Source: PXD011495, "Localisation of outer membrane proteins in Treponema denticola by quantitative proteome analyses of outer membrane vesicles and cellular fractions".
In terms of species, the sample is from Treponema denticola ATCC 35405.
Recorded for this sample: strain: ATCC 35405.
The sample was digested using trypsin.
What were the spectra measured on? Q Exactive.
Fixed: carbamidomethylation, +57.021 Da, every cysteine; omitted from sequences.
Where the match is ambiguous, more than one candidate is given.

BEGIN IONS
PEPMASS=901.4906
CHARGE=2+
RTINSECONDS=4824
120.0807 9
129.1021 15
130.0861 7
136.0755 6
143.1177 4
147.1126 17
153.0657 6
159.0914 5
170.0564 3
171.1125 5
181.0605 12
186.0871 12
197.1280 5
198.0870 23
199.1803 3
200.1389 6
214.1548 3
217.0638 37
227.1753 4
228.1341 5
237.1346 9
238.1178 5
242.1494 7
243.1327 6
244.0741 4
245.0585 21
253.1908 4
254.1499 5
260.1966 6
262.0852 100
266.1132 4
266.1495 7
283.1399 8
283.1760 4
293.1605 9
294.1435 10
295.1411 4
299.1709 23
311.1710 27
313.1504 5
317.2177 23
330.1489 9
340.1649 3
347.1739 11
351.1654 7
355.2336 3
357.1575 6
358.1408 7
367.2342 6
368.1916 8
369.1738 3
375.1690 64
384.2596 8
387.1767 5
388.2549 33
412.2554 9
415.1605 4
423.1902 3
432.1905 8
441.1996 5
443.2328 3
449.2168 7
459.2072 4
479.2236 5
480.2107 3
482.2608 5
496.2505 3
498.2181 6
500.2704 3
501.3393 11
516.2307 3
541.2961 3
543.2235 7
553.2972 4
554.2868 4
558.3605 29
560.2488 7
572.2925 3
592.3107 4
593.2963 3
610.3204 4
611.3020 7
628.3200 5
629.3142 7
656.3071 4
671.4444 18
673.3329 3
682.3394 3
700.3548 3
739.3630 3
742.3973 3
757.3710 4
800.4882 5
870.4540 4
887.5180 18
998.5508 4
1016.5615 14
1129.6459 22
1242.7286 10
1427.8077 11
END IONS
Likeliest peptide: M(+15.99)NIGQILESELGLAGLK 0.99
Error: +0.6 ppm | Matched intensity: 68% | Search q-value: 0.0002 | Protein: DNA-directed RNA polymerase subunit beta (rpoB, Q73JJ7) | Order not shown by the fragments: M1-N2
Peak identities: b2 = 262.0852; b3 = 375.1690; y4 = 388.2549; y6 = 558.3605; b3-CH4SO = 311.1710; internal-IGQ = 299.1709; b2-CH4SO = 198.0870; y3 = 317.2177; y11 = 1129.6459; b2-NH3 = 245.0585; y7 = 671.4444; y9 = 887.5180; y1 = 147.1126; y1-H2O = 129.1021; y10 = 1016.5615; internal-GQ = 186.0871; a3 = 347.1739; y5 = 501.3393; y14 = 1427.8077; y12 = 1242.7286; internal-IGQI = 412.2554; b4-CH4SO = 368.1916; b4 = 432.1905; y1-NH3 = 130.0861; b3-NH3 = 358.1408; b5-NH3 = 543.2235; internal-QI = 242.1494; b5 = 560.2488; y2 = 260.1966; internal-NI-CO = 200.1389; b3-H2O = 357.1575; internal-LE = 243.1327; y8 = 800.4882; internal-NI = 228.1341; internal-IG = 171.1125; internal-IG-CO = 143.1177; b6-NH3 = 656.3071; y10-H2O = 998.5508; internal-IL = 227.1753; b4-NH3 = 415.1605; internal-LESE = 459.2072; b2-H2O = 244.0741; b6 = 673.3329; y10-NH3²⁺ = 500.2704; b5-CH4SO = 496.2505; internal-IL-CO = 199.1803; internal-QI-CO = 214.1548; internal-QIL = 355.2336